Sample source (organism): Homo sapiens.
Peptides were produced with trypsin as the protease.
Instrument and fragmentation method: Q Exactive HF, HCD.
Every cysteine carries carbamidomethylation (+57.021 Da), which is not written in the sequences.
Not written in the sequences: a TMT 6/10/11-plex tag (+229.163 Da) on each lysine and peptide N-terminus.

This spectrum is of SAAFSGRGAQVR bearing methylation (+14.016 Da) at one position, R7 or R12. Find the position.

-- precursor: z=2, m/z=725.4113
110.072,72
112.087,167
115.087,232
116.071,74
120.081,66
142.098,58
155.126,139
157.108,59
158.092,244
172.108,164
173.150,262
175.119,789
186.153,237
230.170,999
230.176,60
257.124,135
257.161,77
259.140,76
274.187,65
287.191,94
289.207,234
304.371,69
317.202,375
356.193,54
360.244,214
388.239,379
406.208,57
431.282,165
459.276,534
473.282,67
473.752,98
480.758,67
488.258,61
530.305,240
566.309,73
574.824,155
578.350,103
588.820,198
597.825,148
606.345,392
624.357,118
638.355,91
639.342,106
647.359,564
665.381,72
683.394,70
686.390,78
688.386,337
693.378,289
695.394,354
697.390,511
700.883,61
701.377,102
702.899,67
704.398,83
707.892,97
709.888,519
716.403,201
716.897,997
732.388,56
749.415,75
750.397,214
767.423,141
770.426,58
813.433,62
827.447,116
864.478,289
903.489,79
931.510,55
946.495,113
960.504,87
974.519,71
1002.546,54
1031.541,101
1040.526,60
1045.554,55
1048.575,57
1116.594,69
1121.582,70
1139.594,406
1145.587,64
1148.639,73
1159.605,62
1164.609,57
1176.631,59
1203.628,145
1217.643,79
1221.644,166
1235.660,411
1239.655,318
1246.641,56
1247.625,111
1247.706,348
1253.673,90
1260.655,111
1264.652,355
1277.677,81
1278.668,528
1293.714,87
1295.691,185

R7 accounts for y1 at 175.119, y5 at 530.305 and b10(2+) at 588.820, which R12 cannot do. The location is R7: SAAFSGR[+14.0157]GAQVR.

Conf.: strong, 90%
Labelled peaks:
230.17 cleaved tag
716.90 parent-NH3(2+)
175.12 y1
459.28 b3
606.35 b4
388.24 b2
317.20 b1
693.38 b5
158.09 y1-NH3
530.31 y5
289.21 a1
360.24 a2
750.40 b6
716.40 parent-H2O(2+)
588.82 b10(2+)
112.09 immonium R-NH3
431.28 a3
257.12 GAQ internal
827.45 y8-NH3
578.35 a4
1031.54 b9-NH3
638.36 b11(2+)
960.50 b8-NH3
903.49 b7-NH3
257.16 y2-NH3
1148.64 a10
665.38 a5
974.52 y9-NH3
683.39 y6-NH3
1116.59 y11-NH3
473.28 y4
480.76 b8-NH3(2+)
120.08 immonium F
274.19 y2
1159.61 b10-NH3
1176.63 b10
157.11 y1-H2O
1048.58 b9
732.39 b6-H2O
1045.55 y10-NH3
356.19 GAQV internal